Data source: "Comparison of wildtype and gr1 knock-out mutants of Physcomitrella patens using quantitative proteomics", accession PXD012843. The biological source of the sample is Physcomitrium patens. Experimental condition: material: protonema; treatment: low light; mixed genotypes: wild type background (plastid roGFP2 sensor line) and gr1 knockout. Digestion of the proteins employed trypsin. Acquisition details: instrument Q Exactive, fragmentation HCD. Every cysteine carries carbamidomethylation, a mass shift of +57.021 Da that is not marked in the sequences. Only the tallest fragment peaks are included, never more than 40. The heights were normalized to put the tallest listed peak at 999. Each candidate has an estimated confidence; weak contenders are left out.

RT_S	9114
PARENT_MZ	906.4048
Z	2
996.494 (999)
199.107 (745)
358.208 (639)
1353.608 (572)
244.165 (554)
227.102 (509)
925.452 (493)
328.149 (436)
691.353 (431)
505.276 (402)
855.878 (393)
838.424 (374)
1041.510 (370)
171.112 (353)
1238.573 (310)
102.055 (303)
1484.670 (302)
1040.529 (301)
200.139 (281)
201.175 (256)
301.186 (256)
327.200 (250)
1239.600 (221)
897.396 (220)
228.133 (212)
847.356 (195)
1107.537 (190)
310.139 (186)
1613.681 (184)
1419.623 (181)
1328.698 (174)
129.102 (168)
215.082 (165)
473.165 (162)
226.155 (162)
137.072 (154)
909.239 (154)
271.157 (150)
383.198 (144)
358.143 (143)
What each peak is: 244.165 = y2 +PK, 301.186 = y3 +G, 358.208 = y4 +G, 505.276 = y5 +F, 691.353 = y6 +W, 838.424 = y7 +F, 925.452 = y8 +S, 996.494 = y9 +A, 1353.608 = y12 +DNQ, 1484.670 = y13 +M, 1613.681 = y14 +E, 855.878 = y15 2+ +P, 199.107 = b2 +TP, 328.149 = b3 +E, 129.102 = y1-H2O, 226.155 = y2-H2O, 1107.537 = y10-NH3, 847.356 = y15-NH3 2+, 310.139 = b3-H2O, 171.112 = a2, 897.396 = precursor-H2O 2+, 227.102 = internal-PE, 358.143 = internal-PEM, 473.165 = internal-PEMD, 102.055 = imm(E)
Sequences that fit: {"TPEMDNQASFWFGGPK": "99%"}
Modifications: none; Molecular formula: C82H114N20O25S; Cleavages seen: 12 of 15; Protein match: Phosphatidic acid phosphatase type 2/haloperoxidase domain-containing protein (LOC112283674, A9TAS6); Position in protein: 243-258; Taxon: Physcomitrium patens